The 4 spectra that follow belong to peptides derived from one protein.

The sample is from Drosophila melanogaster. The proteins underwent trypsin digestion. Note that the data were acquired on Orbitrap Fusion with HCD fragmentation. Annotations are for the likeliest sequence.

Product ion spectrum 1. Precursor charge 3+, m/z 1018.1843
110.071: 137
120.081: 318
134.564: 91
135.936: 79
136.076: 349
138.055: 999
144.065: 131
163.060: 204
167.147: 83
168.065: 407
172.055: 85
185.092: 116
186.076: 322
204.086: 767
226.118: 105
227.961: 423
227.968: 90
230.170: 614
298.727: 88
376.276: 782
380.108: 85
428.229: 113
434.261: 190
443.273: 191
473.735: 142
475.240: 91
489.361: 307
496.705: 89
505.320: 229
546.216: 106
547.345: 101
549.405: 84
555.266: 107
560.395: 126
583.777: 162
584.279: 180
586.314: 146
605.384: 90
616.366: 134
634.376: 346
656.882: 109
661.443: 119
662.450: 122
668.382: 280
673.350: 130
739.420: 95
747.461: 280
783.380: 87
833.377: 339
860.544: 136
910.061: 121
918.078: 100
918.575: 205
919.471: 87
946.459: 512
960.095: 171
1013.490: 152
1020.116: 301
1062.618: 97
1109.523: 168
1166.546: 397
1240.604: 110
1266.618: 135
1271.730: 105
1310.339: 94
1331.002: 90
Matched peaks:
376.276	y1+
230.170	cleaved tag
946.459	b7+
1166.546	b9+
136.076	imm(Y)
833.377	b6+
120.081	imm(F)
668.382	y3+
505.320	y2+
1109.523	b8+
1013.490	y6+
586.314	b4+
673.350	b5+
739.420	y4+
Ranked matches:
1. (+229.16)-GGNQSC(+57.02)LYGVVTTFVNLC(+57.02)NAYEK(+229.16) (very strong)

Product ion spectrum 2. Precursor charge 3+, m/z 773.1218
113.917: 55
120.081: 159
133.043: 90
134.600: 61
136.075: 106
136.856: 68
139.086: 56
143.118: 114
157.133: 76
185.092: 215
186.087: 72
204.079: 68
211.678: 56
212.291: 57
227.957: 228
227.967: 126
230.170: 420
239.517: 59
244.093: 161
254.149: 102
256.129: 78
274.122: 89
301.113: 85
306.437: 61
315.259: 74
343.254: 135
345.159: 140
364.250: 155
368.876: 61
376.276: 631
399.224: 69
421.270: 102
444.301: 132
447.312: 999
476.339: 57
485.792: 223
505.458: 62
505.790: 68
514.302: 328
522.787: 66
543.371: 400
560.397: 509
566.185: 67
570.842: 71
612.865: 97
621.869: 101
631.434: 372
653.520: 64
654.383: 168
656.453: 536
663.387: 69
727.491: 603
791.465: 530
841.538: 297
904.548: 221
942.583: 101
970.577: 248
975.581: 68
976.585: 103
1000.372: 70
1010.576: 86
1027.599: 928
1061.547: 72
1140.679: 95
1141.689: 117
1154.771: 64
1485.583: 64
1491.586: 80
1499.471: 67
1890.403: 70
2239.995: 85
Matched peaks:
447.312	y2+
1027.599	b8+
376.276	y1+
727.491	b5+
656.453	b4+
791.465	y5+
560.397	y3+
230.170	cleaved tag
543.371	b3+
631.434	y4+
841.538	b6+
970.577	b7+
904.548	y6+
244.093	int NE
345.159	int ALC(+57.02)
343.254	b1+
444.301	b2+
1141.689	b9+ 13C
942.583	a7+
1140.679	b9+
133.043	imm(C(cam))
274.122	int LC(+57.02)
1010.576	b8-NH3+
301.113	int NEG
315.259	a1+
186.087	int AN
975.581	y7+
Ranked matches:
1. (+229.16)-ITVLANEGITTALC(+57.02)ALAK(+229.16) (very strong)

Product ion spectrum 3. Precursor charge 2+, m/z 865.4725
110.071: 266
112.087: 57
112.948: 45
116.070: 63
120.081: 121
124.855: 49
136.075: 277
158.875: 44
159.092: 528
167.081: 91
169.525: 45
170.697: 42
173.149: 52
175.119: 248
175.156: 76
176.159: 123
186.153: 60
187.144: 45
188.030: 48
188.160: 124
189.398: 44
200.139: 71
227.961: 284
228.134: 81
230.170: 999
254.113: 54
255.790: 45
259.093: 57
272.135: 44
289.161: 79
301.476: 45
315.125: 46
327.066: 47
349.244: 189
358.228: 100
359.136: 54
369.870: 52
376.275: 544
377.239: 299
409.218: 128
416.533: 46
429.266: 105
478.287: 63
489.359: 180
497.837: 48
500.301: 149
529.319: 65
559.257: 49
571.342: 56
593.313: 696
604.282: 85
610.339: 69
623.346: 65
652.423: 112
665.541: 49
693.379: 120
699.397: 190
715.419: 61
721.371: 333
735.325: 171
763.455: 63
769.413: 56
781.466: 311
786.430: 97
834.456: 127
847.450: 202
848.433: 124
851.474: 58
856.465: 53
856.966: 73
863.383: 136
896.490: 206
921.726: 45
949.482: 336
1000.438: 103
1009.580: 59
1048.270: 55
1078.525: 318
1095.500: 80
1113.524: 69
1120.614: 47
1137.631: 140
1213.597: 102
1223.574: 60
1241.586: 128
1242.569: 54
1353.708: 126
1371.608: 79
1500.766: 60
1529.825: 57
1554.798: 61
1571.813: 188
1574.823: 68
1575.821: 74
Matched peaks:
230.170	cleaved tag
593.313	b3+
376.275	y1+
949.482	b6+
721.371	b4+
1078.525	b7+
781.466	y4+
377.239	b1+
136.075	imm(Y)
896.490	y5+
349.244	a1+
489.359	y2+
1137.631	y7+
1241.586	b8+
834.456	b5+
1353.708	y9+
120.081	imm(F)
693.379	a4+
652.423	y3+
1213.597	a8+
856.966	precursor-NH3++
478.287	b2+
763.455	y4-H2O+
1223.574	b8-H2O+
1009.580	y6+
856.465	precursor-H2O++
1120.614	y7-NH3+
Ranked matches:
1. (+229.16)-FTDQIDEYIK(+229.16) (very strong)

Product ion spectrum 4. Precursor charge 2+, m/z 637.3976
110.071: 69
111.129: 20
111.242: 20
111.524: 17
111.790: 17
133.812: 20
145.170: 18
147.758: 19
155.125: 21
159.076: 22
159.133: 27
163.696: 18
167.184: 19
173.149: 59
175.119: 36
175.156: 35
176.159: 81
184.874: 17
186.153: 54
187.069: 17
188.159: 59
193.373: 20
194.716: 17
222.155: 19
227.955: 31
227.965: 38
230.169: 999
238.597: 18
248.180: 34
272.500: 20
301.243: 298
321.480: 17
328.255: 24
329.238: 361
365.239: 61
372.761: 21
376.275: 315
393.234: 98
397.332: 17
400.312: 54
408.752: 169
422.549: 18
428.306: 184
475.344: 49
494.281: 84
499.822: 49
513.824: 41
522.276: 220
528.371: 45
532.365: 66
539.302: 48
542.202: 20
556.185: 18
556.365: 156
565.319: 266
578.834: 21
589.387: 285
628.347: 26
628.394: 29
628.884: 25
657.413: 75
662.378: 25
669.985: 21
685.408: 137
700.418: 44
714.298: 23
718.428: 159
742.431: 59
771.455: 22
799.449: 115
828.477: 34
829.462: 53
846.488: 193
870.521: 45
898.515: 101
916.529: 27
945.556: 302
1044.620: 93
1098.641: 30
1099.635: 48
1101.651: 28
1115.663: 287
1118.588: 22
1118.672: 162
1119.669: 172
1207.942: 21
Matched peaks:
230.169	cleaved tag
329.238	b1+
376.275	y1+
945.556	y7+
301.243	a1+
589.387	y4+
846.488	y6+
428.306	b2+
718.428	y5+
556.365	b3+
685.408	b4+
799.449	b6+
898.515	b7+
657.413	a4+
532.365	y3+
742.431	b5+
400.312	a2+
829.462	y6-NH3+
475.344	y2+
870.521	a7+
528.371	a3+
700.418	y5-H2O+
828.477	y6-H2O+
628.394	precursor-H2O++
628.884	precursor-NH3++
159.076	int EG-CO
771.455	a6+
187.069	int EG
Ranked matches:
1. (+229.16)-VVQEGGVK(+229.16) (very strong)

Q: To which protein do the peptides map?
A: SD10334p (unc-45, Q960B1).

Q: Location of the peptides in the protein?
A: FTDQIDEYIK (381-390), GGNQSCLYGVVTTFVNLCNAYEK (569-591), ITVLANEGITTALCALAK (625-642), VVQEGGVK (669-676).

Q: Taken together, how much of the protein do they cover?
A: The covered part amounts to 59 of 947 residues (6%).